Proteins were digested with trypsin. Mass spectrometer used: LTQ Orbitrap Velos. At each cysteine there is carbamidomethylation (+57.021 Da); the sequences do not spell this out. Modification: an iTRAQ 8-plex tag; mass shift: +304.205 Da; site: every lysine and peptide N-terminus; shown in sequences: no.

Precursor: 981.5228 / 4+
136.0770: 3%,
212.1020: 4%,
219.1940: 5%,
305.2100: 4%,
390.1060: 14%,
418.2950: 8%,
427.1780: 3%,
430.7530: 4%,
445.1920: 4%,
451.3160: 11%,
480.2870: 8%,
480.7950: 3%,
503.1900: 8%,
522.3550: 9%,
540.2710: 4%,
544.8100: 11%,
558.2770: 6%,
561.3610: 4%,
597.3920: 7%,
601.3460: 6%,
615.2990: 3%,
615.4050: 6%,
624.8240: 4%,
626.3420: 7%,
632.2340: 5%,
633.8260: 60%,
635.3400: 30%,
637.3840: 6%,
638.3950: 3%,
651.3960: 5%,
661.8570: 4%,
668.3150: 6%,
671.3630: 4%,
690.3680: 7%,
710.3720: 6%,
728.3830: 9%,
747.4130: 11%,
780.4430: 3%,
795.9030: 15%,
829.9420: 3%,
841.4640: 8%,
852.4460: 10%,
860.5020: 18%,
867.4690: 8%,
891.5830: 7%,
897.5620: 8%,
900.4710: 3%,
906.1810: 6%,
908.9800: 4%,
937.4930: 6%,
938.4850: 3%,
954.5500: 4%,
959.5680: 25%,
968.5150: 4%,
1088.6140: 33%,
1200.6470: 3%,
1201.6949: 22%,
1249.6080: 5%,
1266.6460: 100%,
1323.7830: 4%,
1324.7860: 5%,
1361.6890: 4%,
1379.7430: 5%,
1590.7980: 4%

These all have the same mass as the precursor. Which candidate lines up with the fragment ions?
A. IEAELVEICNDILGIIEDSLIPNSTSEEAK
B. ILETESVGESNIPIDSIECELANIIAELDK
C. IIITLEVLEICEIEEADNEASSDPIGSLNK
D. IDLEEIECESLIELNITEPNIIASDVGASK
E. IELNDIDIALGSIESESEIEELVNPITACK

A
b and y ions with a match: 18 for A, 2 for B, 2 for C, 2 for D and 2 for E.

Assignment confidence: 99%
Peak identities:
m/z 1266.6460: y9
m/z 633.8260: y9++
m/z 1088.6140: b7
m/z 959.5680: b6
m/z 1201.6949: b8
m/z 860.5020: b5
m/z 390.1060: int(CND)
m/z 747.4130: b4
m/z 451.3160: y1
m/z 522.3550: y2
m/z 867.4690: y5
m/z 503.1900: int(ICND)
m/z 418.2950: b1
m/z 690.3680: y10++
m/z 1379.7430: y10
m/z 1249.6080: y9-NH3
m/z 651.3960: y3
m/z 1590.7980: b11
m/z 624.8240: y9-H2O++
m/z 212.1020: int(PN)
m/z 445.1920: int(IEDS)
m/z 968.5150: y6
m/z 305.2100: cleaved tag
m/z 1361.6890: y22++
m/z 780.4430: y4